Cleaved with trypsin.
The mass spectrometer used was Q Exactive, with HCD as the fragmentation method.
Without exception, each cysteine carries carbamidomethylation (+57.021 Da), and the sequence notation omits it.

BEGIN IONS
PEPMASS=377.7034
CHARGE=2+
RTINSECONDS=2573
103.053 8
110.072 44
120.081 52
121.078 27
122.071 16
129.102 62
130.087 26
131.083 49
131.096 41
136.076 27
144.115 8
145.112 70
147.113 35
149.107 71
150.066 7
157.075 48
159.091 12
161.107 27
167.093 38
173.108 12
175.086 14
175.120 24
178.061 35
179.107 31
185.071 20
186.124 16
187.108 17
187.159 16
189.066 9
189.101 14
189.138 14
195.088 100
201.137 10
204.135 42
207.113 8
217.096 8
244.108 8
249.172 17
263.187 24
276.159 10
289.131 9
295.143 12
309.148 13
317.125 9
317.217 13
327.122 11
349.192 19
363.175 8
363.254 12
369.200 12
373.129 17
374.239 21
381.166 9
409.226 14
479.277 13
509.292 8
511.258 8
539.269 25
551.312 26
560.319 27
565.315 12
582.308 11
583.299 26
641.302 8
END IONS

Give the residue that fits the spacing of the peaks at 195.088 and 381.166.
The difference is 186.078, which corresponds to tryptophan (W), residue mass 186.079.

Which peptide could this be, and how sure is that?
GHWGLGK (confident)

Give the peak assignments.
{"110.072": "immonium H", "129.102": "y1-H2O", "130.087": "y1-NH3", "147.113": "y1", "159.091": "immonium W", "167.093": "a2", "186.124": "y2-H2O", "187.108": "y2-NH3", "195.088": "b2", "204.135": "y2", "317.217": "y3", "349.192": "y6^2", "374.239": "y4", "381.166": "b3", "560.319": "y5"}